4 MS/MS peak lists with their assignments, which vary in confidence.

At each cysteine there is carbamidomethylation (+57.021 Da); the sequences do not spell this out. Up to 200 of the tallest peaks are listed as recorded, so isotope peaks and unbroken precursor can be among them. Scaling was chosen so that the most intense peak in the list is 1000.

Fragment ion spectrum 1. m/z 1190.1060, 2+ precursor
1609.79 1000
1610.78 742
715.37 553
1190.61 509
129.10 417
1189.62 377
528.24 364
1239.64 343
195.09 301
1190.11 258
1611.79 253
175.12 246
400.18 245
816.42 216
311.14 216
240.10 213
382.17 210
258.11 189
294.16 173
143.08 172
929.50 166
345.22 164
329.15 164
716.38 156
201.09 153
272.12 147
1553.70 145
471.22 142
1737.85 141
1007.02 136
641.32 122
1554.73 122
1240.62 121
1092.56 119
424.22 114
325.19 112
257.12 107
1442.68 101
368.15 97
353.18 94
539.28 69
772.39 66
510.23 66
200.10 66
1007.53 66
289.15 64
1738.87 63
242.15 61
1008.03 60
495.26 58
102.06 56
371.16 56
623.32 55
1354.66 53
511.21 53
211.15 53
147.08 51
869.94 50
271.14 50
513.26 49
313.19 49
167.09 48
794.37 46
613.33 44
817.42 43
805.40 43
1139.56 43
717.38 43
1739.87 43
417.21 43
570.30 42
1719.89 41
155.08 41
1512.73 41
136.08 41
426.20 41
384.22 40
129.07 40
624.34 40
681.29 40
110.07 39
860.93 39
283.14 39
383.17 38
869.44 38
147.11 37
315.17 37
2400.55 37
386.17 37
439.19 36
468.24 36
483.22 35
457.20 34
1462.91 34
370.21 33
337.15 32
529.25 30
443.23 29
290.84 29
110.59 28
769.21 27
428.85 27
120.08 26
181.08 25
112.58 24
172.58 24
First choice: AAEQAGIKPASDFYITPGSEGIR selected as M+1
Chance of being right: 0.99
Theoretical neutral mass: 2377.1914 Da
Explained intensity: 65%
Species: Neurospora crassa
Residues the ladder does not order: A10-S11, P17-E20, G21-I22
Peaks accounted for: {"102.06": "immonium E", "120.08": "immonium F", "129.07": "int(AG)", "136.08": "immonium Y", "143.08": "b(2)", "155.08": "int(PG)", "175.12": "y(1)", "200.10": "int(QA)", "201.09": "int(AE)", "240.10": "int(EQ-H2O)", "242.15": "int(AGI)", "257.12": "int(QAG)", "258.11": "int(EQ)", "272.12": "b(3)", "311.14": "int(FY)", "329.15": "int(AEQ)", "345.22": "y(3)", "370.21": "int(QAGI)", "371.16": "int(PASD)", "382.17": "b(4)-H2O", "383.17": "b(4)-H2O iso1", "384.22": "int(KPAS)", "386.17": "int(EQAG)", "400.18": "b(4)", "424.22": "int(FYI)", "443.23": "a(5)", "471.22": "b(5)", "510.23": "b(6)-H2O", "511.21": "b(6)-NH3", "528.24": "b(6)", "570.30": "b(12)++", "613.33": "a(7)", "623.32": "b(7)-H2O", "641.32": "b(7)", "681.29": "int(PASDFY)", "715.37": "y(7)", "716.38": "y(7) iso1", "717.38": "y(7) iso2", "805.40": "y(15)++", "816.42": "y(8)", "817.42": "y(8) iso1", "860.93": "y(16)-NH3++", "869.44": "y(16)++", "869.94": "y(16)++ iso1", "929.50": "y(9)", "1092.56": "y(10)", "1139.56": "b(12)", "1239.64": "y(11)", "1354.66": "y(12)", "1512.73": "y(14)", "1609.79": "y(15)", "1610.78": "y(15) iso1", "1611.79": "y(15) iso2", "1719.89": "y(16)-H2O", "1737.85": "y(16)", "1738.87": "y(16) iso1", "1739.87": "y(16) iso2"}

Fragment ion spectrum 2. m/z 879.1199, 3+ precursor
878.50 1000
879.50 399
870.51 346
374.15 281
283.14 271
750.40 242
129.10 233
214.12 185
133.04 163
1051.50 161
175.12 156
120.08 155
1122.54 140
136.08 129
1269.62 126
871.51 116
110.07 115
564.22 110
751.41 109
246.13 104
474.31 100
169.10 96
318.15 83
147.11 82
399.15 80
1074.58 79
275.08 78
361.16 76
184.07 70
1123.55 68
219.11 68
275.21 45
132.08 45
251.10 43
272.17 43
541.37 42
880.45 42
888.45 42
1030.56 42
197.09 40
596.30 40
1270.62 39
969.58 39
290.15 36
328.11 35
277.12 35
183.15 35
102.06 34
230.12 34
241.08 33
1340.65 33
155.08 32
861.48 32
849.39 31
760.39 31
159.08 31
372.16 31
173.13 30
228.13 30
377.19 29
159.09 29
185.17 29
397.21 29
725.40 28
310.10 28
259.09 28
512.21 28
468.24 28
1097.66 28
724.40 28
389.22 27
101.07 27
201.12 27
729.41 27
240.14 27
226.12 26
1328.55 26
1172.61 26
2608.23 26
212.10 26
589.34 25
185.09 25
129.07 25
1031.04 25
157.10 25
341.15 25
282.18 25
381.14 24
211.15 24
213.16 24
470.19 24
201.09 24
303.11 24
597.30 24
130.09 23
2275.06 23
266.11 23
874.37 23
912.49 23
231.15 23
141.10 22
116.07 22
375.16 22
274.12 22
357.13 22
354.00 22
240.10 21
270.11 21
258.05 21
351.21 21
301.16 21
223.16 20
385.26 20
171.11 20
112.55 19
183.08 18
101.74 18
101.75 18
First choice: VNCISPGYMDTALNKVPALDAQKK selected as M+2
Chance of being right: 0.80
Alternative assignments: VNCISPGYMDTALN[Deamidated]KVPALDAQKK selected as M+1, 0.05
Either deamidation, or the instrument picked a heavier isotope.
Species: Neurospora crassa
Peaks accounted for (top candidate): {"101.07": "immonium Q", "129.10": "y(1)-H2O", "130.09": "y(1)-NH3", "133.04": "immonium C(cam)", "136.08": "immonium Y", "147.11": "y(1)", "197.09": "b(2)-NH3", "214.12": "b(2)", "275.21": "y(2)", "282.18": "int(PAL)", "318.15": "int(PGY)", "357.13": "b(3)-NH3", "361.16": "int(CIS)", "374.15": "b(3)", "375.16": "b(3) iso1", "385.26": "y(3)-H2O", "397.21": "int(PALD)", "468.24": "int(PALDA)", "474.31": "y(4)", "564.22": "int(PGYMD)", "589.34": "y(5)", "596.30": "int(PALDAQ)", "597.30": "int(PALDAQ) iso1", "870.51": "y(8)", "871.51": "y(8) iso1", "874.37": "b(8)-NH3", "969.58": "y(9)", "1030.56": "y(19)++", "1097.66": "y(10)"}

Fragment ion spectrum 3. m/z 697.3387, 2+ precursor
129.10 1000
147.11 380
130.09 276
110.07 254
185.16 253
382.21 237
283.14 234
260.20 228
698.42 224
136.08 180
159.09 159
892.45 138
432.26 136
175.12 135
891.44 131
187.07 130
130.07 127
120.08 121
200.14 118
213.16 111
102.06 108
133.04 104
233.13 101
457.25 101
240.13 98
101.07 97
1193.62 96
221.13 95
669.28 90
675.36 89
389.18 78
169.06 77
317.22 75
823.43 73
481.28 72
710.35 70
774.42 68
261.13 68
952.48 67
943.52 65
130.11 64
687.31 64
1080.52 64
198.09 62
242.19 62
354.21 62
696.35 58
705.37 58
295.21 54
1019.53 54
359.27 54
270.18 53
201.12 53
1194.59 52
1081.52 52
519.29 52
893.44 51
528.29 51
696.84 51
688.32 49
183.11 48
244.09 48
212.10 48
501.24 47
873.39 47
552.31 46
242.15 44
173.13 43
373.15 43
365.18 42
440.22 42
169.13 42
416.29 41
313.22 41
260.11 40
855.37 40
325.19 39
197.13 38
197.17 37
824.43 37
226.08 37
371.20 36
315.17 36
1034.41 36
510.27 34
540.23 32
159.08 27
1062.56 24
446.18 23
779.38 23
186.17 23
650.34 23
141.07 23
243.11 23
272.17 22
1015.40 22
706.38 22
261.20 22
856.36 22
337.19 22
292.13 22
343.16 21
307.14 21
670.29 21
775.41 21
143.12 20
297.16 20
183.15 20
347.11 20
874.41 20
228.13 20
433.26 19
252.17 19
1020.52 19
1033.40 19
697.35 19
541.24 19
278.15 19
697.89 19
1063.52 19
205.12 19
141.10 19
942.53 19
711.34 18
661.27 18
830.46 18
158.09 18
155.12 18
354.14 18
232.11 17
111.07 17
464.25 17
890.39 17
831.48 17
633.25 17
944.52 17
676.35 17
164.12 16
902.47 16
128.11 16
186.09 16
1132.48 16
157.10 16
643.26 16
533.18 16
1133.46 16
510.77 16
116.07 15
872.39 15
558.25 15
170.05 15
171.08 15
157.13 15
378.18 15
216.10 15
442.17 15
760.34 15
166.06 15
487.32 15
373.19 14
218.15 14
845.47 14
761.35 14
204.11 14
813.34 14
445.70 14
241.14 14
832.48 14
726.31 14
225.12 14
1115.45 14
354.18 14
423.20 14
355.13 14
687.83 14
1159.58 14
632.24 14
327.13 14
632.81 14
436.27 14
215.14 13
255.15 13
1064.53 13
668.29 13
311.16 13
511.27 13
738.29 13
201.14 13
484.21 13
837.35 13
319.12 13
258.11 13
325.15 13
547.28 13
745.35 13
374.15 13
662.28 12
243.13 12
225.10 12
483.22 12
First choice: EGGEKGEWCVLK selected as M+2
Chance of being right: 0.99
Theoretical neutral mass: 1390.6551 Da
Explained intensity: 38%
Species: Neurospora crassa
Residues the ladder does not order: E1-G2
Peaks accounted for: {"102.06": "a(1)", "129.10": "y(1)-H2O", "130.09": "y(1)-NH3", "130.11": "y(1)-H2O iso1", "133.04": "immonium C(cam)", "147.11": "y(1)", "159.08": "a(2)", "159.09": "immonium W", "169.06": "b(2)-H2O", "187.07": "b(2)", "216.10": "a(3)", "226.08": "b(3)-H2O", "242.19": "y(2)-H2O", "244.09": "b(3)", "260.20": "y(2)", "261.20": "y(2) iso1", "297.16": "int(GEK-H2O)", "315.17": "int(GEK)", "355.13": "b(4)-H2O", "359.27": "y(3)", "373.15": "int(GEW)", "373.19": "int(CVL)", "374.15": "int(GEW) iso1", "483.22": "b(5)-H2O", "501.24": "b(5)", "510.27": "y(8)++", "510.77": "y(8)++ iso1", "519.29": "y(4)", "533.18": "int(GEWC)", "540.23": "b(6)-H2O", "541.24": "b(6)-H2O iso1", "558.25": "b(6)", "669.28": "b(7)-H2O", "670.29": "b(7)-H2O iso1", "687.31": "b(7)", "687.83": "precursor-NH3++", "688.32": "b(7) iso1", "705.37": "y(5)", "706.38": "y(5) iso1", "855.37": "b(8)-H2O", "856.36": "b(8)-NH3", "873.39": "b(8)", "874.41": "y(7)-NH3", "891.44": "y(7)", "1015.40": "b(9)-H2O", "1019.53": "y(8)", "1033.40": "b(9)", "1034.41": "b(9) iso1", "1115.45": "b(10)-NH3", "1132.48": "b(10)"}

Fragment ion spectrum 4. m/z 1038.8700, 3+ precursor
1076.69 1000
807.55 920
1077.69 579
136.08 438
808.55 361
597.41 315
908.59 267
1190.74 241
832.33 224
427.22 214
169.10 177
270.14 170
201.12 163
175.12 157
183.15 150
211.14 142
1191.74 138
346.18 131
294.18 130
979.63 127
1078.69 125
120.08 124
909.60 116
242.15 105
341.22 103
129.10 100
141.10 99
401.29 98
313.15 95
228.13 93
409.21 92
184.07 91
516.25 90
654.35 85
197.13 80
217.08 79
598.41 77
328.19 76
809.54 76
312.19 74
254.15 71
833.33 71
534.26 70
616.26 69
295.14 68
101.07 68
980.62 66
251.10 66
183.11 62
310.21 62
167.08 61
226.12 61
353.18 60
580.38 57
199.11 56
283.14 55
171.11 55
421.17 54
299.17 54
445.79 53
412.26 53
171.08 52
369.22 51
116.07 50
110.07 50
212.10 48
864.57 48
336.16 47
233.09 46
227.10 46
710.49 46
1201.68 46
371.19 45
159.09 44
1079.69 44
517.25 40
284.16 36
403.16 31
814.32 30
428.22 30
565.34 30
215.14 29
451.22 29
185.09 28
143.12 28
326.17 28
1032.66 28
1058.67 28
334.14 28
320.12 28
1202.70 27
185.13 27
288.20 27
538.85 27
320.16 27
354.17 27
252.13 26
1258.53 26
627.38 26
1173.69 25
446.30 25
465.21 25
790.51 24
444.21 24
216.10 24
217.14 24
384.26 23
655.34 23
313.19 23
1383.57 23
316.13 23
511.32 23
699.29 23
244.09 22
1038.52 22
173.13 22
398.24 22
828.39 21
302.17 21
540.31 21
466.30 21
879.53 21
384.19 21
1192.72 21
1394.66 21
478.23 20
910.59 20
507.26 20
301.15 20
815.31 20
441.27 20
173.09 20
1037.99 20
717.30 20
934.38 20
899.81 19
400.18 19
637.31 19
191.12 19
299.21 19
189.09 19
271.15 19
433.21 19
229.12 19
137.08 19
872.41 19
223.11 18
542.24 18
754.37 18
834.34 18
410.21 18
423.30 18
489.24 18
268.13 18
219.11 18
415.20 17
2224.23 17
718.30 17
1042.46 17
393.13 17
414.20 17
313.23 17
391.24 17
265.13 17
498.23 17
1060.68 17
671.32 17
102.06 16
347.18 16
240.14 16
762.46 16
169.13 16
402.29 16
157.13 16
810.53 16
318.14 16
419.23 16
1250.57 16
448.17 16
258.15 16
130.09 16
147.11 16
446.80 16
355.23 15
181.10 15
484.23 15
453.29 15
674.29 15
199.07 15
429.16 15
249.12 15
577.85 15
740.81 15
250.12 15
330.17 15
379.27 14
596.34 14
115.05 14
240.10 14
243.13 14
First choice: LSYSTPSQSTDTDPLTDLNPATPLPVLIR selected as M+2
Chance of being right: 0.65
Alternative assignments: LSYSTPSQ[Deamidated]STDTDPLTDLNPATPLPVLIR selected as M+1, 0.20
Either deamidation, or the instrument picked a heavier isotope.
Species: Neurospora crassa
Peaks accounted for (top candidate): {"101.07": "immonium Q", "136.08": "immonium Y", "137.08": "immonium Y iso1", "141.10": "int(PA-CO)", "167.08": "int(PS-H2O)", "169.10": "int(PA)", "169.13": "int(PV-CO)", "171.08": "int(ST-H2O)", "171.11": "int(TP-CO)", "173.09": "int(AT)", "173.13": "a(2)", "175.12": "y(1)", "181.10": "int(TP-H2O)", "183.11": "b(2)-H2O", "183.15": "int(PL-CO)", "185.09": "int(PS)", "189.09": "int(ST)", "197.13": "int(PV)", "199.07": "int(TD-H2O)", "199.11": "int(TP)", "201.12": "b(2)", "211.14": "int(PL)", "212.10": "int(NP)", "215.14": "int(LT)", "216.10": "int(SQ)", "217.08": "int(TD)", "223.11": "int(SY-CO)", "228.13": "int(LN)", "229.12": "int(DL)", "233.09": "int(SY-H2O)", "251.10": "int(SY)", "252.13": "int(PAT-H2O)", "270.14": "int(PAT)", "271.15": "int(PAT) iso1", "283.14": "int(NPA)", "288.20": "y(2)", "294.18": "int(PLT-H2O)", "295.14": "int(PSQ-H2O)", "299.21": "y(5)++", "310.21": "int(LPV)", "312.19": "int(PLT)", "313.15": "int(PSQ)", "326.17": "int(DPL)", "346.18": "b(3)-H2O", "347.18": "b(3)-H2O iso1", "384.19": "int(NPAT)", "384.26": "y(3)-NH3", "400.18": "int(PSQS)", "401.29": "y(3)", "402.29": "y(3) iso1", "414.20": "int(TPSQ)", "423.30": "int(LPVL)", "427.22": "int(TDPL)", "428.22": "int(TDPL) iso1", "429.16": "int(DTDP)", "433.21": "b(4)-H2O", "444.21": "int(TDLN)", "445.79": "y(8)-H2O++", "446.30": "y(8)-H2O++ iso1", "446.80": "y(8)-H2O++ iso2", "451.22": "b(4)", "534.26": "b(5)-H2O", "538.85": "y(10)++", "580.38": "y(5)-NH3", "597.41": "y(5)", "598.41": "y(5) iso1", "616.26": "int(PSQSTD)", "654.35": "int(PLTDLN)", "710.49": "y(6)", "790.51": "y(7)-NH3", "807.55": "y(7)", "808.55": "y(7) iso1", "908.59": "y(8)", "909.60": "y(8) iso1", "979.63": "y(9)", "1058.67": "y(10)-H2O", "1076.69": "y(10)", "1077.69": "y(10) iso1", "1078.69": "y(10) iso2", "1173.69": "y(11)-NH3", "1190.74": "y(11)", "1191.74": "y(11) iso1"}

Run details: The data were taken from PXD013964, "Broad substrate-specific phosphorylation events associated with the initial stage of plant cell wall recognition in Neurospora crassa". Material from Neurospora crassa was analysed. Experimental condition: strain: FGSC 2489; genotype: wild type; medium: Vogel's salts, pre-grown on 2% sucrose; treatment: D-galacturonic acid + L-rhamnose; dose: 1 mM each; time: 2 minute. Protein cleavage by trypsin. Spectra from Q Exactive.